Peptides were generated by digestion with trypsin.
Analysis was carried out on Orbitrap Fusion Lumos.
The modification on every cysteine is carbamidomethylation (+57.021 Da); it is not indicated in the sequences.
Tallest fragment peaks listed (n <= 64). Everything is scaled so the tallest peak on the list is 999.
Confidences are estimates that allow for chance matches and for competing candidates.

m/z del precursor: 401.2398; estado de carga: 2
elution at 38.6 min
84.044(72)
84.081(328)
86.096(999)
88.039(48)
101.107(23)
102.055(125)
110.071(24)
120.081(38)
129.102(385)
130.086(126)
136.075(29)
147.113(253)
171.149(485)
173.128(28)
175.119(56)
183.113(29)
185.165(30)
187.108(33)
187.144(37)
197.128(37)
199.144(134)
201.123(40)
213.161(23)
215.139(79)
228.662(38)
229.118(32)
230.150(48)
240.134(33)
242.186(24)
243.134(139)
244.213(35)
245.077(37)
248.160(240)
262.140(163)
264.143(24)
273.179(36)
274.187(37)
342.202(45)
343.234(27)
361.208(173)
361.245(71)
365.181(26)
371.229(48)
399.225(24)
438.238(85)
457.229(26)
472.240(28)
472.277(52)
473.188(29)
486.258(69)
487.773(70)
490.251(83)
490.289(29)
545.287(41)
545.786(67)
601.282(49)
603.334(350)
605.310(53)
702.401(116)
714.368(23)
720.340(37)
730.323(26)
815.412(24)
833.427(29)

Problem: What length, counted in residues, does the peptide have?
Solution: Its length is 7 residues.

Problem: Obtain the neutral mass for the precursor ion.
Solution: 800.465 Da = 2 × (m/z − 1.00728).

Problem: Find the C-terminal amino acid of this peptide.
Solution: Lysine, K.

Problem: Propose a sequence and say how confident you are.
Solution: VVLEVDK, very strong, 99%

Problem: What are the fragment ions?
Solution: {"y1": 147.113, "y2": 262.140, "y3": 361.208, "y4": 490.251, "y5": 603.334, "y6": 702.401, "b2": 199.144, "y1-H2O": 129.102, "y1-NH3": 130.086, "y4-H2O": 472.240, "a2": 171.149, "internal-VL-CO": 185.165, "internal-EV-CO": 201.123, "internal-VL": 213.161, "internal-LE-CO": 215.139, "internal-EV": 229.118, "internal-LE": 243.134, "internal-VLE": 342.202, "internal-LEVD": 457.229, "immonium E-H2O": 84.044, "immonium K-NH3": 84.081, "immonium L/I": 86.096, "immonium D": 88.039, "immonium K": 101.107, "immonium E": 102.055}
Likely co-fragmented peptide: IKELDDEITK/3 at m/z 401.89, with b2 242.186, y2 248.160, y3 361.245, b3 371.229, y4 490.289, y5 605.310, b6 714.368, y6 720.340, y7 833.427